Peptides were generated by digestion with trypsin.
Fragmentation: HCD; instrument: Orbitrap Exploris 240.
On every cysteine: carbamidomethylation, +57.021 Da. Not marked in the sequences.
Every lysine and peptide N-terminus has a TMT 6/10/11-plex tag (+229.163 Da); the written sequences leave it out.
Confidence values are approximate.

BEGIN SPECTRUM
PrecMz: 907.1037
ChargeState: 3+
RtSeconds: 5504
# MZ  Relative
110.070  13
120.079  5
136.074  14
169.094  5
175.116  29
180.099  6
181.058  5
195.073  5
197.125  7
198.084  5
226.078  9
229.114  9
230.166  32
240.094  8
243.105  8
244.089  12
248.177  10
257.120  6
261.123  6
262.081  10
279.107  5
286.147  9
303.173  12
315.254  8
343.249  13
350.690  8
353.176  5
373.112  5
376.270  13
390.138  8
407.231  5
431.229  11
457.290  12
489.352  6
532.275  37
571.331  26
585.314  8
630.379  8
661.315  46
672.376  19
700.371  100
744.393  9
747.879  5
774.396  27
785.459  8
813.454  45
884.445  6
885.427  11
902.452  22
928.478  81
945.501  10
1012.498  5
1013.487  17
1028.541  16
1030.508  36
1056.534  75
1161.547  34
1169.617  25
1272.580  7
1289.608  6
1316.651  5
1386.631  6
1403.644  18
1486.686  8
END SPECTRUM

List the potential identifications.
INNEIDQLM(ox)NQMQQIETQQR
Reliability: confident, 99%
Other contenders: none in contention

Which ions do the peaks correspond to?
y1 at 175.12, int. NE-H2O at 226.08, int. ID at 229.11, intact tag at 230.17, int. NQ at 243.11, int. NE at 244.09, int. QQ at 257.12, int. LM(ox) at 261.12, int. M(ox)N at 262.08, y2-NH3 at 286.15, y2 at 303.17, a1 at 315.25, b1 at 343.25, int. M(ox)NQ at 390.14, y3 at 431.23, b2 at 457.29, y4 at 532.28, b3 at 571.33, y5 at 661.32, a4 at 672.38, b4 at 700.37, y6 at 774.40, a5 at 785.46, b5 at 813.45, y7-H2O at 884.45, y7-NH3 at 885.43, y7 at 902.45, b6 at 928.48, y8-H2O at 1012.50, y8-NH3 at 1013.49, a7 at 1028.54, y8 at 1030.51, b7 at 1056.53, y9 at 1161.55, b8 at 1169.62, y10-NH3 at 1272.58, y10 at 1289.61, b9 at 1316.65, y11-NH3 at 1386.63, y11 at 1403.64, y12-CH4SO at 1486.69

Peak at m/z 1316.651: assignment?
m/z 1316.651 is labelled b9, which refers to the first 9 residues (INNEIDQLM), charge 1+.

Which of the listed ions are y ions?
y1, y2, y3, y4, y5, y6, y7, y8, y9, y10 and y11.

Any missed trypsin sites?
There are none.